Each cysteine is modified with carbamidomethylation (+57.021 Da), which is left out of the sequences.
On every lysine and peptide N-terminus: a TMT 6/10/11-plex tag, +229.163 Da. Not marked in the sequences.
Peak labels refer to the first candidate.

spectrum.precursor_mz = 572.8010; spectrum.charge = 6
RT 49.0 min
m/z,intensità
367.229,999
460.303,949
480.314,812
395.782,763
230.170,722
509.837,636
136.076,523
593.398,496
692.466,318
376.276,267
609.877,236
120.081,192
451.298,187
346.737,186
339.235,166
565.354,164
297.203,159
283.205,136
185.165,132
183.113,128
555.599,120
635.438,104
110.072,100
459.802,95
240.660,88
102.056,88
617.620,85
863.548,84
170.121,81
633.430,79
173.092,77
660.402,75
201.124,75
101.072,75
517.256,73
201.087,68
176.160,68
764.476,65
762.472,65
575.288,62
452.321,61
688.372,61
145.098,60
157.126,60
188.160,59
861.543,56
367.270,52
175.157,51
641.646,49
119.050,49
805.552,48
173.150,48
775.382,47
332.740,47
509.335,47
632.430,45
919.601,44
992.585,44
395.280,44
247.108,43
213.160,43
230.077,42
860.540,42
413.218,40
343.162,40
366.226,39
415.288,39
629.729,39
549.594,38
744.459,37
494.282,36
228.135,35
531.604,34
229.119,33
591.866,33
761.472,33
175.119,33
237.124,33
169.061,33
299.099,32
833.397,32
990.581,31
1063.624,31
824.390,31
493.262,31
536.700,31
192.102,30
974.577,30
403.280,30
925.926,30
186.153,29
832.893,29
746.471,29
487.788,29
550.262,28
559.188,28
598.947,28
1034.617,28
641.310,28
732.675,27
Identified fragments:
376.276  y1
367.270  y2(2+)
395.782  y3(2+)
509.837  y5(2+)
609.877  y7(2+)
660.402  y8(2+)
367.229  b1
480.314  b2
240.660  b2(2+)
593.398  b3
297.203  b3(2+)
692.466  b4
346.737  b4(2+)
805.552  b5
403.280  b5(2+)
919.601  b6
460.303  b6(2+)
1034.617  b7
775.382  b11(2+)
832.893  b12(2+)
925.926  b14(2+)
565.354  y6-18(2+)
451.298  b6-18(2+)
339.235  a1
452.321  a2
145.098  int. TA-28
173.092  int. TA
185.165  int. LV-28
201.087  int. AE
201.124  int. EV-28
213.160  int. LV
228.135  int. IN
229.119  int. EV
230.077  int. ND
343.162  int. IND
415.288  int. GK
101.072  imm(Q)
102.056  imm(E)
110.072  imm(H)
120.081  imm(F)
136.076  imm(Y)
230.170  whole tag
833.397  b12(2+) isotope
Peptide: HILVINDSQFDDEGVYTAEVEGKK plus a calcium ion in place of two protons (+37.947 Da), site not determined (confidence 0.90)

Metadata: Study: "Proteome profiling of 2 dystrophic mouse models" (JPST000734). This sample is of Mus musculus origin. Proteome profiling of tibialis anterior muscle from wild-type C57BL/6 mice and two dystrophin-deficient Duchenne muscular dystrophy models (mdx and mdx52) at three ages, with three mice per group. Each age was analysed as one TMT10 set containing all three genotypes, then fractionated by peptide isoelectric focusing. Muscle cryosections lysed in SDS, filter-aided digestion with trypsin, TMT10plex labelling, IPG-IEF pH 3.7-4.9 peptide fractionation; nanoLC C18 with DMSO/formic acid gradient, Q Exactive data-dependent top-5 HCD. Protease used: trypsin. Tandem mass spectra were obtained on Q Exactive by means of HCD fragmentation.